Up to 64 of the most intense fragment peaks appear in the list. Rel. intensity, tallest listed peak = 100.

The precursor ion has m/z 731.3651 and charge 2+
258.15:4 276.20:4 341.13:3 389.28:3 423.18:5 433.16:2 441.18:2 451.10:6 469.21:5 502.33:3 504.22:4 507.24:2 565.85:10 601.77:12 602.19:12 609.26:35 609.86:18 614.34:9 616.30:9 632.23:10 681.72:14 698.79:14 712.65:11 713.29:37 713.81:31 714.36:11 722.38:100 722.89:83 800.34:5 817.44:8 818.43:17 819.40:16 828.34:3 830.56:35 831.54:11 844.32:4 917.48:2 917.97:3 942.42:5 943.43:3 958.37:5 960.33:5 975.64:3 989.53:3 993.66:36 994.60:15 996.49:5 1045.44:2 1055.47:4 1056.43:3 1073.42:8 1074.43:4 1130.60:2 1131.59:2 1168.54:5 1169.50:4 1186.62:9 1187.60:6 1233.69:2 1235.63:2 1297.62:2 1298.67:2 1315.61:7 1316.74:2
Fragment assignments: 276.20 y2+; 389.28 y3+; 502.33 y4+; 616.30 y5+; 830.56 y7+; 993.66 y8+; 1130.60 y9+; 565.85 y9++; 609.26 y10++; 469.21 b4+; 632.23 b5+; 960.33 b8+; 1073.42 b9+; 1186.62 b10+; 258.15 y2-H2O+; 975.64 y8-H2O+; 451.10 b4-H2O+; 614.34 b5-H2O+; 828.34 b7-H2O+; 942.42 b8-H2O+; 1055.47 b9-H2O+; 1168.54 b10-H2O+; 1297.62 b11-H2O+; 1298.67 b11-NH3+; 441.18 a4+; 818.43 a7+; 722.38 p-H2O++; 831.54 y7+ 13C; 994.60 y8+ 13C; 1074.43 b9+ 13C; 1187.60 b10+ 13C
Putative IDs: {"EDSHYTLNLIEK": "99%"}
Modified residues: none
Molecular formula: C64H100N16O23
Error: +0.6 ppm
Protein: Putative ATP-dependent RNA helicase YLR419W (YLR419W, Q06698)
Protein positions: 448-459

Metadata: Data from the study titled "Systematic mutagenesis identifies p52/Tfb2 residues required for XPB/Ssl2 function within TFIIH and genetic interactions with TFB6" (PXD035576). Species sampled: Saccharomyces cerevisiae. The sample: material: Rad3-protein A immunoprecipitate (TFIIH) from whole-cell extract; medium: CSM minus leucine; extract: IgG pull-down, TEV elution, trypsin digest. Digestion enzyme: trypsin. For these measurements the instrument was Orbitrap Eclipse. Fragment m/z values are accurate only to about 0.5.